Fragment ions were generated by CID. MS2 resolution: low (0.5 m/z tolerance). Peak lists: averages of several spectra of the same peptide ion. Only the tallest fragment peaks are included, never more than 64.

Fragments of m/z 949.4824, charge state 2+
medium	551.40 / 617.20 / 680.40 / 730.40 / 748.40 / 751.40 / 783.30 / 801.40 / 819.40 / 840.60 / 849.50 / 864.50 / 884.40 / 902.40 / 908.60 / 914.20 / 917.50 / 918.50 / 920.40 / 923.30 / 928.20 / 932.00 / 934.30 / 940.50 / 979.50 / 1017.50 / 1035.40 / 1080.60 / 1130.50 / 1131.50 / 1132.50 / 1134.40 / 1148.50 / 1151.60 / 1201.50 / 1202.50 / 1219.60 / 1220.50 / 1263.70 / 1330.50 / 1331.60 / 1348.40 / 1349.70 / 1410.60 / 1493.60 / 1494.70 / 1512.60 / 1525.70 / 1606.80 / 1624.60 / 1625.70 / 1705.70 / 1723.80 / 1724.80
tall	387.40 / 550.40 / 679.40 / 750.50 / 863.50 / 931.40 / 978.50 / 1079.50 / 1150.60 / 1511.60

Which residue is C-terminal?
Arginine (R).

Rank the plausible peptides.
SLTADM(ox)LATDLAEYLVR (near certain, 99%)

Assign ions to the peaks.
387.40 y3
550.40 y4
551.40 y4 M+1
617.20 b6-H2O
679.40 y5
680.40 y5 M+1
730.40 b7-H2O
748.40 b7
750.50 y6
751.40 y6 M+1
801.40 b8-H2O
819.40 b8
840.60 y15-H2O++
849.50 y15++
863.50 y7
864.50 y7 M+1
902.40 b9-H2O
920.40 b9
940.50 precursor-H2O++
978.50 y8
979.50 y8 M+1
1017.50 b10-H2O
1035.40 b10
1079.50 y9
1080.60 y9 M+1
1130.50 b11-H2O
1131.50 b11-H2O M+1
1132.50 y10-H2O
1148.50 b11
1150.60 y10
1151.60 y10 M+1
1201.50 b12-H2O
1202.50 b12-H2O M+1
1219.60 b12
1220.50 b12 M+1
1263.70 y11
1348.40 b13
1410.60 y12
1493.60 b14-H2O
1494.70 b14-H2O M+1
1511.60 b14
1512.60 b14 M+1
1525.70 y13
1606.80 b15-H2O
1624.60 b15
1625.70 b15 M+1
1705.70 b16-H2O
1723.80 b16
1724.80 b16 M+1

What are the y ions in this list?
y3, y4, y5, y6, y7, y8, y9, y10, y11, y12, y13 and y15.